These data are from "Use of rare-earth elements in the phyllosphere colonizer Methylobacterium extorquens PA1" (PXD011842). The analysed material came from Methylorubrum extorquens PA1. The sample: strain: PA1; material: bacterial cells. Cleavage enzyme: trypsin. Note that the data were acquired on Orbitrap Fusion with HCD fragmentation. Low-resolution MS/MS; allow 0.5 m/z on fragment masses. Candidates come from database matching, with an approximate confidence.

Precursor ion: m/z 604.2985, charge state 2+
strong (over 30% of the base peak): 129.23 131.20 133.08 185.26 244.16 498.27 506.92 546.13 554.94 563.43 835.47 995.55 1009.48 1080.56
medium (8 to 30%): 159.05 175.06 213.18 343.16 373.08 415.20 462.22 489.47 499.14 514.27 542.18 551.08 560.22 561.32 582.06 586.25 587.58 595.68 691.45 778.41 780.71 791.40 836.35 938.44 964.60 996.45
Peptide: VLC[+57.0215]GSQTWTR
How sure: 99%
PTMs: carbamidomethylation on C3
Chemical formula: C51H82N16O16S
Calculated monoisotopic mass: 1206.5815 Da
Bonds covered: 8 of 9
Assignments: 159.05 [Imm-W], 175.06 [y1], 185.26 [a2], 213.18 [b2], 373.08 [b3], 462.22 [y3], 498.27 [y8²⁺], 554.94 [y9²⁺], 563.43 [y4], 691.45 [y5], 778.41 [y6], 835.47 [y7], 836.35 [y7 13C], 995.55 [y8], 996.45 [y8 13C]